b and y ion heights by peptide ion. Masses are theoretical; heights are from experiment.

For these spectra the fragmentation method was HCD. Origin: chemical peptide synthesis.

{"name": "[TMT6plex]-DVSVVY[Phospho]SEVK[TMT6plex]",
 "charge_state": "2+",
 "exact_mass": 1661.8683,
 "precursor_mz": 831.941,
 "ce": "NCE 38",
 "data": [[345.197, 98, "b1"], [376.276, 100, "y1"], [444.266, 50, "b2"], [475.344, 39, "y2"], [531.298, 58, "b3"], [604.387, 9, "y3"], [630.366, 51, "b4"], [691.419, 29, "y4"], [729.434, 43, "b5"], [934.448, 18, "y5"], [972.464, 17, "b6"], [1033.517, 19, "y6"], [1059.496, 4, "b7"], [1132.585, 6, "y7"], [1188.539, 12, "b8"], [1219.617, 11, "y8"], [1287.607, 9, "b9"], [1318.686, 5, "y9"]]}

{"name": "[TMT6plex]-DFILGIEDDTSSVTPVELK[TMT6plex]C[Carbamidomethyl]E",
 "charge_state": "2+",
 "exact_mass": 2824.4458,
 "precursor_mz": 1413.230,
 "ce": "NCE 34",
 "data": [[345.197, 48, "b1"], [492.266, 76, "b2"], [605.350, 100, "b3"], [665.349, 36, "y3"], [718.434, 68, "b4"], [775.455, 64, "b5"], [778.433, 36, "y4"], [888.539, 36, "b6"], [907.476, 27, "y5"], [1006.544, 2, "y6"], [1017.582, 17, "b7"], [1103.597, 82, "y7"], [1132.609, 25, "b8"], [1204.645, 33, "y8"], [1247.636, 22, "b9"], [1259.688, 9, "b19(2+)"], [1303.713, 8, "y9"], [1339.704, 3, "b20(2+)"], [1348.683, 8, "b10"], [1390.745, 11, "y10"], [1435.715, 4, "b11"], [1477.777, 8, "y11"], [1522.747, 5, "b12"], [1578.825, 11, "y12"], [1621.816, 6, "b13"], [1693.852, 7, "y13"], [1722.864, 7, "b14"], [1808.879, 4, "y14"], [1937.921, 5, "y15"]]}

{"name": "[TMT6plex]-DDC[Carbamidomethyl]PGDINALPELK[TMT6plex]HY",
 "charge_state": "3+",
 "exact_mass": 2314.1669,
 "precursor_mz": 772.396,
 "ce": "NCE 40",
 "data": [[182.081, 1, "y1"], [319.140, 18, "y2"], [338.703, 1, "y3(2+)"], [345.197, 14, "b1"], [395.245, 3, "y4(2+)"], [459.766, 1, "y5(2+)"], [460.224, 43, "b2"], [508.292, 13, "y6(2+)"], [620.255, 88, "b3"], [676.398, 13, "y3"], [717.307, 2, "b4"], [774.329, 11, "b5"], [789.482, 9, "y4"], [889.356, 100, "b6"], [918.525, 3, "y5"], [1002.440, 11, "b7"], [1015.577, 31, "y6"], [1116.483, 12, "b8"], [1128.661, 3, "y7"], [1187.520, 8, "b9"]]}

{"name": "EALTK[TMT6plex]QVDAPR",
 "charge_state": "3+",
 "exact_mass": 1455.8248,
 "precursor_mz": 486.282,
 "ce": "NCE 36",
 "data": [[175.119, 69, "y1"], [201.087, 20, "b2"], [272.172, 15, "y2"], [314.171, 4, "b3"], [343.209, 100, "y3"], [458.236, 71, "y4"], [521.814, 37, "y7(2+)"], [557.304, 34, "y5"], [572.338, 54, "y8(2+)"], [628.880, 25, "y9(2+)"], [685.363, 52, "y6"], [772.477, 5, "b5"]]}

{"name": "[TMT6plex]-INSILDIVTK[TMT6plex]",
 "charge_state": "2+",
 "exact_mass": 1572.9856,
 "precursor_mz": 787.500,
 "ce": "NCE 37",
 "data": [[343.254, 41, "b1"], [376.276, 39, "y1"], [457.297, 26, "b2"], [477.323, 54, "y2"], [544.329, 44, "b3"], [576.392, 39, "y3"], [657.413, 39, "b4"], [689.476, 53, "y4"], [770.497, 23, "b5"], [804.503, 30, "y5"], [885.524, 100, "b6"], [917.587, 34, "y6"], [998.608, 31, "b7"], [1030.671, 9, "y7"], [1097.677, 22, "b8"], [1117.703, 11, "y8"], [1198.724, 7, "b9"], [1231.746, 24, "y9"]]}

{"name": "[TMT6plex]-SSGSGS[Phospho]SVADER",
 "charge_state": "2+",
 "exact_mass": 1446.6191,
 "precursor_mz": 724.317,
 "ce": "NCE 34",
 "data": [[175.119, 20, "y1"], [304.162, 100, "y2"], [317.202, 6, "b1"], [404.234, 5, "b2"], [461.256, 5, "b3"], [490.226, 6, "y4"], [548.288, 4, "b4"], [676.326, 12, "y6"], [1144.472, 5, "b10"]]}

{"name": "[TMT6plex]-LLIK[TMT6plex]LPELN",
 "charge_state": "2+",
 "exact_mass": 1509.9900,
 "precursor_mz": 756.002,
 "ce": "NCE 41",
 "data": [[133.061, 7, "y1"], [246.145, 8, "y2"], [343.254, 87, "b1"], [456.338, 94, "b2"], [463.844, 100, "b4(2+)"], [472.240, 10, "y4"], [520.386, 62, "b5(2+)"], [568.912, 4, "b6(2+)"], [569.422, 63, "b3"], [585.324, 5, "y5"], [633.433, 70, "b7(2+)"], [689.976, 11, "b8(2+)"], [926.680, 20, "b4"], [942.582, 12, "y6"], [1039.764, 9, "b5"], [1055.666, 6, "y7"], [1168.750, 10, "y8"]]}

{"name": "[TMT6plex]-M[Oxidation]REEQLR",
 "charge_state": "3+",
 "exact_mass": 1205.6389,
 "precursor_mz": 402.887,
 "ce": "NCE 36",
 "data": [[175.119, 100, "y1"], [288.203, 27, "y2"], [377.206, 4, "b1"], [396.200, 6, "b4(2+)"], [415.728, 39, "y6(2+)"], [416.262, 31, "y3"], [460.229, 5, "b5(2+)"], [545.304, 30, "y4"], [674.347, 21, "y5"]]}

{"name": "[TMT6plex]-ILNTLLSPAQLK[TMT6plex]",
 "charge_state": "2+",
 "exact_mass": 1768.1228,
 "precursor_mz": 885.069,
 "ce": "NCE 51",
 "data": [[343.254, 100, "b1"], [376.276, 32, "y1"], [456.338, 47, "b2"], [489.360, 14, "y2"], [570.381, 61, "b3"], [600.382, 5, "y9(2+)"], [617.418, 4, "y3"], [671.429, 37, "b4"], [688.456, 3, "y4"], [784.513, 11, "b5"], [785.508, 8, "y5"], [872.540, 2, "y6"], [897.597, 3, "b6"]]}